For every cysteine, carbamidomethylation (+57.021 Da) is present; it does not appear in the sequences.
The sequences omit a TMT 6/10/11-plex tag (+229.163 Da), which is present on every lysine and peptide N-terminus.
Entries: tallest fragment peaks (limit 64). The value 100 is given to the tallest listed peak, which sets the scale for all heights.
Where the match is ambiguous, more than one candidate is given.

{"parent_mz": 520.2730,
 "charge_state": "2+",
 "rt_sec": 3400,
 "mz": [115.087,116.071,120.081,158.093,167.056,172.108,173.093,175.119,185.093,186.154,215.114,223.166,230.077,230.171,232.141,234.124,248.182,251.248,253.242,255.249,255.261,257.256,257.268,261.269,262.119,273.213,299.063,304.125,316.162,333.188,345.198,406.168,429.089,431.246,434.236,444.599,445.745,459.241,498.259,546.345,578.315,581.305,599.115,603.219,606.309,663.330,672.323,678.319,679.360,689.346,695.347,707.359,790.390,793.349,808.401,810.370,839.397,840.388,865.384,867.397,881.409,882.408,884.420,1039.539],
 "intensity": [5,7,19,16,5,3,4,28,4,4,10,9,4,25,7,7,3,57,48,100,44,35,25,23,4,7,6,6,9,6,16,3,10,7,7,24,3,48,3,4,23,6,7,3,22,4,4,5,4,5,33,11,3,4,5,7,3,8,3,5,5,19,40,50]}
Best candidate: DNFTTGR
Match confidence: confident, 99%
PTMs: only the fixed ones
Chemical formula: C41[13C]4H71N12[15N]O15
Theoretical neutral mass: 1038.5297 Da
Backbone bonds with an ion: 6 of 6
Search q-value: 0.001
Protein's organism: Cyprinodon variegatus
Peak annotations:
  120.081 Imm-F
  158.093 y1-NH3
  175.119 y1
  215.114 y2-NH3
  230.171 cleaved tag
  232.141 y2
  316.162 y3-NH3
  333.188 y3
  345.198 b1
  431.246 a2
  434.236 y4
  459.241 b2
  578.315 a3
  581.305 y5
  606.309 b3
  678.319 y6-NH3
  679.360 a4
  689.346 b4-H2O
  695.347 y6
  707.359 b4
  790.390 b5-H2O
  808.401 b5
  1039.539 precursor

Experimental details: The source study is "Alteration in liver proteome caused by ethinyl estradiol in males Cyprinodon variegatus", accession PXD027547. Material from Cyprinodon variegatus was analysed. Conditions of this sample: run type: fraction series; material: liver; sex: male; TMT mix: 5 ethinyl estradiol 100 ng/L pools and 5 solvent control (DMSO) pools; time: 7 days exposure. For digestion, trypsin was used. Measured on LTQ Orbitrap Elite.